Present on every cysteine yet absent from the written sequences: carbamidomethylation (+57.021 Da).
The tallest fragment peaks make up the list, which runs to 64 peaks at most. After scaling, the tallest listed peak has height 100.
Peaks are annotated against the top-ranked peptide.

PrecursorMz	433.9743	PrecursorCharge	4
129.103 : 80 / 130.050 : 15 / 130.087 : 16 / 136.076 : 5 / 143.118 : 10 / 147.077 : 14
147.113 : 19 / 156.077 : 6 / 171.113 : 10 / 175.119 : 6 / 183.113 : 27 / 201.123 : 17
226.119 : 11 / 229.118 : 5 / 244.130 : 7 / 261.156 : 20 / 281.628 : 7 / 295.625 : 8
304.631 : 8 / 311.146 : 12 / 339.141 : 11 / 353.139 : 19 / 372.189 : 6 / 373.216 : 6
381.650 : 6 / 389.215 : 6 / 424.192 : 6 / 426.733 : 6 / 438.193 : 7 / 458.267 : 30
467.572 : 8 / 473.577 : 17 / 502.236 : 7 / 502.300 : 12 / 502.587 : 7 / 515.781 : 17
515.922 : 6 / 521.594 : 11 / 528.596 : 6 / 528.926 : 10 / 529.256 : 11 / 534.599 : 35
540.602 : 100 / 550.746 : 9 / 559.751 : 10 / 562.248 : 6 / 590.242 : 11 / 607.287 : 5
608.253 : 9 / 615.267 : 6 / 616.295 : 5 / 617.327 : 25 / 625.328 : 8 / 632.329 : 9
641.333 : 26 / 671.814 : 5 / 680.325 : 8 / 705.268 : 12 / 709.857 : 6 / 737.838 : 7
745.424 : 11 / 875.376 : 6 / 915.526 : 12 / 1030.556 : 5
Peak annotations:
y1-H2O	129.103
y1-NH3	130.087
a2	143.118
y1	147.113
b2	171.113
internal-DI-CO	201.123
internal-DI	229.118
y2-NH3	244.130
y2	261.156
internal-GGSH	339.141
y3-NH3	372.189
y6^2	373.216
y3	389.215
b10^2	438.193
y8^2	458.267
y13^3	473.577
y4	502.300
y14^3	502.587
y9^2	515.781
y15^3	521.594
y16^3	540.602
b13-H2O^2	607.287
b13^2	616.295
y5	617.327
y12-H2O^2	632.329
y12^2	641.333
y13^2	709.857
y6	745.424
b10	875.376
y8	915.526
y9	1030.556
Possible peptides: {"LGGSHGGHN[+0.9840]GLKDIQNK": 0.99}
Formula: C72H117N25O25
Monoisotopic mass: 1731.8652 Da
Protein: Peptidyl-tRNA hydrolase (pth, Q7N5A1)
Residues: 108-124
Residues the ladder does not order: G6-H8

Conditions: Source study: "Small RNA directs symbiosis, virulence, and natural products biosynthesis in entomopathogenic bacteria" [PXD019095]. Sample source (organism): Photorhabdus laumondii. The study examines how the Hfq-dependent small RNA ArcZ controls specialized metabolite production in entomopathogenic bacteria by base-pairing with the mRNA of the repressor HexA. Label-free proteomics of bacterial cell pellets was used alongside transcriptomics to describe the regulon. The enzyme used for digestion was trypsin. For these measurements the instrument was Q Exactive.